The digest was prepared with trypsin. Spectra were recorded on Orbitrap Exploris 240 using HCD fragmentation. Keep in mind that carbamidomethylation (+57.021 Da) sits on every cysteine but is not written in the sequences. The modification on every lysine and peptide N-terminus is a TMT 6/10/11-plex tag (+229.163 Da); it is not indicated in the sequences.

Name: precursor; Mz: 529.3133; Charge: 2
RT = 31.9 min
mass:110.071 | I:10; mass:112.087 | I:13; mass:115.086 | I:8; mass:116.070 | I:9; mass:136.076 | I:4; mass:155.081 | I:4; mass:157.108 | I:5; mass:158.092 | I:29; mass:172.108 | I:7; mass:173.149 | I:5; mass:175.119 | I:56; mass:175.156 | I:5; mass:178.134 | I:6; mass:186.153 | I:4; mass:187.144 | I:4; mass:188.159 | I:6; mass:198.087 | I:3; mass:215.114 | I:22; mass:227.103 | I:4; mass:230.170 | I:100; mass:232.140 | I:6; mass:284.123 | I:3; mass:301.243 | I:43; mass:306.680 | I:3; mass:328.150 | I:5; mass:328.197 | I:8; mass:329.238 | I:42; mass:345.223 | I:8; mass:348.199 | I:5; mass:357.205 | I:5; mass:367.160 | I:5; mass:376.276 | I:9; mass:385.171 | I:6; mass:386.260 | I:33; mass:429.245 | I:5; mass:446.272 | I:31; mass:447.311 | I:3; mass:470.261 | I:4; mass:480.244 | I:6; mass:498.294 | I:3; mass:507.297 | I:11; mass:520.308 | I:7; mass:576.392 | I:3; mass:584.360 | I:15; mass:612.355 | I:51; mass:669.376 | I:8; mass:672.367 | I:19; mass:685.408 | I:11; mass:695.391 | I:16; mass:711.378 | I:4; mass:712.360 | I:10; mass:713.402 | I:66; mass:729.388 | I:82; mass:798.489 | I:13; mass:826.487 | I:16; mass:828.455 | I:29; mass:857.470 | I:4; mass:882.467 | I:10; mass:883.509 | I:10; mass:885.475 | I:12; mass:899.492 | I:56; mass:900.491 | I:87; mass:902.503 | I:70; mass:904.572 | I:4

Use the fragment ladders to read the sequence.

The 2+ precursor at m/z 529.3133 corresponds to a neutral mass of 1056.612 Da.

y series from the C-terminal end, starting value H2O + H+ (19.018):
y1 175.119: +156.101 = R
y2 232.140: +57.021 = G
y3 345.223: +113.083 = L/I
y4 446.272: +101.049 = T
y6 672.367: +226.095 = a gap that could be E + P
y7 729.388: +57.021 = G
Delta mass, final y ion to intact peptide (MH+): 328.23 = V with the terminal +229.16

b series read N-terminus first; origin at a proton (1.007):
b1 329.238: +328.231 = V with the terminal +229.16
b2 386.260: +57.022 = G
b4 612.355: +226.095 = a gap that could be E + P
b5 713.402: +101.047 = T
b6 826.487: +113.085 = L/I
b7 883.509: +57.022 = G
Interval from the last b ion to the full peptide (MH+ less H2O): 156.10 = R

These singly charged ions give only part of the sequence: VG[226.095 Da]TLGR. L = Leu or Ile.

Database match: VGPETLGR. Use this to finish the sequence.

226.095: PE, 226.095 by calculation
Its calculated mass is 1056.613 Da, and the precursor gives 1056.612.

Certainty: 0.99
Assigned peaks: 112.087 = imm(R-NH3), 155.081 = int. GP, 157.108 = y1-H2O, 158.092 = y1-NH3, 175.119 = y1, 215.114 = y2-NH3, 227.103 = int. PE, 230.170 = whole tag, 232.140 = y2, 284.123 = int. GPE, 301.243 = a1, 328.150 = int. PET, 328.197 = y3-NH3, 329.238 = b1, 345.223 = y3, 385.171 = int. GPET, 386.260 = b2, 429.245 = y4-NH3, 446.272 = y4, 520.308 = p-H2O 2+, 584.360 = a4, 612.355 = b4, 672.367 = y6, 685.408 = a5, 695.391 = b5-H2O, 711.378 = y7-H2O, 712.360 = y7-NH3, 713.402 = b5, 729.388 = y7, 798.489 = a6, 826.487 = b6, 883.509 = b7